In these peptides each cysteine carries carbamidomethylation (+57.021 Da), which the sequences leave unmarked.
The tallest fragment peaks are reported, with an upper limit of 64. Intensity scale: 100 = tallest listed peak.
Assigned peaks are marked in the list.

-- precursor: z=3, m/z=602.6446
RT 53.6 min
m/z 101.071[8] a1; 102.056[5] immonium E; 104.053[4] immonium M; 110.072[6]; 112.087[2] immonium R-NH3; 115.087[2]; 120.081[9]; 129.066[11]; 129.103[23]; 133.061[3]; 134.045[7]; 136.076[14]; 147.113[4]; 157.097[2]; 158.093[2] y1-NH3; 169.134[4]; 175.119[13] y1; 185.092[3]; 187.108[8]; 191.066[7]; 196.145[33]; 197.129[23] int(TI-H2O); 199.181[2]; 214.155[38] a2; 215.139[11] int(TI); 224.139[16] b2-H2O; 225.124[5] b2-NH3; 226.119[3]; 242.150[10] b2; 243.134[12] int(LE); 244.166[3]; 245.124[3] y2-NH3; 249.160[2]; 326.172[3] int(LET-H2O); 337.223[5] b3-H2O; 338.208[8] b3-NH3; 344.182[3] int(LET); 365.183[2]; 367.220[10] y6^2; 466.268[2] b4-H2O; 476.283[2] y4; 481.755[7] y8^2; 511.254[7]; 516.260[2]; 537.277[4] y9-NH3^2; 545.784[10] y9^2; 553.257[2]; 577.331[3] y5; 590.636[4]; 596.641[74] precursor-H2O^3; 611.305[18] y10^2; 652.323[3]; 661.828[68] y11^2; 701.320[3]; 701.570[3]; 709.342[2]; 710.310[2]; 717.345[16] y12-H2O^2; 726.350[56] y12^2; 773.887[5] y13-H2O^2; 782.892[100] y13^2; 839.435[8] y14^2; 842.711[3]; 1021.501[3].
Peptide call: QILETMQNDRTTISR (almost certain)
Modified residues: none; Theoretical neutral mass: 1804.9101 Da; Precursor mass error: +1.0 ppm; Share of listed intensity explained: 75%; Backbone bonds with an ion: 11 of 14; From protein: Golgin subfamily A member 2 (GOLGA2, Q08379); Location: 523-537; Order not shown by the fragments: N8-D9, T12-S14

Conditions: The sample material stems from Homo sapiens. The sample: strain: K562; material: nuclear fraction; extract: total protein; method: nanoLC-MS/MS Q Exactive Plus, data-dependent. Proteins were proteolysed with trypsin. Note that fragmentation was by HCD.